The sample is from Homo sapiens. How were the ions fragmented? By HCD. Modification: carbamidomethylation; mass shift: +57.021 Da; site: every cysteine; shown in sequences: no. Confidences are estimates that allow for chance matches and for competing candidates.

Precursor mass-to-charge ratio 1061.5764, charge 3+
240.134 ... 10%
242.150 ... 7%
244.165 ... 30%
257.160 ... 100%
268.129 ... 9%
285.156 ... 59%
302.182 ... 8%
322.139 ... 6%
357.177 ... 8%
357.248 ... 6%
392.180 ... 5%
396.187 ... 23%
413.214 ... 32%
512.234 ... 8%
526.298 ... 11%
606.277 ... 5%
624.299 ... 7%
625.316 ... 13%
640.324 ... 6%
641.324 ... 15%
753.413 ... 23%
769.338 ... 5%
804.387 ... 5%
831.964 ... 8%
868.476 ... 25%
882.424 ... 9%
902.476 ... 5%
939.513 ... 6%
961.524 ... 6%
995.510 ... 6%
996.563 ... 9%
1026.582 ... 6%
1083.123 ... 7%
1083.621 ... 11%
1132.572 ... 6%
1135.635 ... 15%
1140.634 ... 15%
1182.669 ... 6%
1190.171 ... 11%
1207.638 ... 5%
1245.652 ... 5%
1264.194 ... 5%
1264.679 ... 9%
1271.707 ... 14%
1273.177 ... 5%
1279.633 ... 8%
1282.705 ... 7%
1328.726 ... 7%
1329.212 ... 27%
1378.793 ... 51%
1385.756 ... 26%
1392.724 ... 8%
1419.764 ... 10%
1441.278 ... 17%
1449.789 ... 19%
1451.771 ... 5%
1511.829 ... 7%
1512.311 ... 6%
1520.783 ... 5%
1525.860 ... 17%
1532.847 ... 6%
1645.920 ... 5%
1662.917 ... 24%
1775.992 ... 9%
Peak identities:
  244.17 y2 +PK
  357.25 y3 +L
  1378.79 y13
  1525.86 y14 +F
  1662.92 y15 +H
  831.96 y15^2
  1775.99 y16 +L
  1026.58 y18^2 +YL
  1083.12 y19^2 +L
  1140.63 y20^2 +D
  1190.17 y21^2 +V
  1271.71 y22^2 +Y
  1329.21 y23^2 +D
  1385.76 y24^2 +L
  1449.79 y25^2 +Q
  1441.28 y25-NH3^2
  357.18 int. QLD
  1083.62 y19^2 M+1
Proposed peptides:
1. (+43.01)-KLQLDYVDLYLLHFPMALKPGETPLPK [leaning, 65%]
2. K(+43.01)LQLDYVDLYLLHFPMALKPGETPLPK [doubtful, 25%]
Positional isomers that this scan does not fully resolve.
Organism: Homo sapiens
Precursor neutral mass: 3181.707 Da